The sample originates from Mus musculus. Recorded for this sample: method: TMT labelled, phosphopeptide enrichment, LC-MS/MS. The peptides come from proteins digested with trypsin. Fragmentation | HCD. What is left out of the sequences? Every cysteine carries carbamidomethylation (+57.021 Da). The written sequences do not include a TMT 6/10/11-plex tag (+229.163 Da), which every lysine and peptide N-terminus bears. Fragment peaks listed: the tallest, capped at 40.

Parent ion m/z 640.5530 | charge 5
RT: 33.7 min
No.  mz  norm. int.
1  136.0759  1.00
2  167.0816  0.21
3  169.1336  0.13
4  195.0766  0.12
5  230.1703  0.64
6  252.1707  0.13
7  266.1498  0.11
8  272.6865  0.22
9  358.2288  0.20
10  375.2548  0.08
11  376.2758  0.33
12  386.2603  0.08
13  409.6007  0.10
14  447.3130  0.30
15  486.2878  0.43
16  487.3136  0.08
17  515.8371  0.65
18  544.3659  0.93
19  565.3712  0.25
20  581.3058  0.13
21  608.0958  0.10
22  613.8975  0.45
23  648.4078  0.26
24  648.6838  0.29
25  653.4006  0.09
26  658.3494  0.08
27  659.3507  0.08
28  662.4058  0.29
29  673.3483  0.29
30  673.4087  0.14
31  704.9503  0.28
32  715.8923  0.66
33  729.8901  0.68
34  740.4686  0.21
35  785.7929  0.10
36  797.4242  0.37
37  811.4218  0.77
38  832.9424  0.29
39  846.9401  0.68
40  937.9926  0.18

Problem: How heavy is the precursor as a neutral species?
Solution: 3197.729 Da, the result of (m/z minus 1.00728) times 5.

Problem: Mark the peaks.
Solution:
m/z 376.2758: y1 +K
m/z 447.3130: y2 +A
m/z 544.3659: y3 +P
m/z 272.6865: y3++
m/z 673.4087: y4 +E
m/z 515.8371: y5++ +K
m/z 565.3712: y6++ +V
m/z 613.8975: y7++ +P
m/z 409.6007: y7+++
m/z 358.2288: b1 +Q
m/z 486.2878: b2 +Q
m/z 581.3058: b7++
m/z 673.3483: b9++ +PS
m/z 729.8901: b10++ +L
m/z 811.4218: b11++ +Y
m/z 846.9401: b12++ +A
m/z 648.4078: y8-H3PO4++
m/z 704.9503: y9-H3PO4++
m/z 740.4686: y10-H3PO4++
m/z 937.9926: b14-H3PO4++
m/z 136.0759: imm(Y)
m/z 230.1703: whole tag

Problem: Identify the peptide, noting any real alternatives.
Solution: QQPYQMRPSLYALS(+79.97)PVKEPAK
Confidence in the match: firm, 99%

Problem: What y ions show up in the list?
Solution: y1, y2, y3, y4, y5, y6 and y7.

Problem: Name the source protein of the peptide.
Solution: Synaptopodin (Synpo, Q8CC35), residues 792 to 812.

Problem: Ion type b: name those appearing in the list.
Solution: b1, b2, b7, b9, b10, b11 and b12.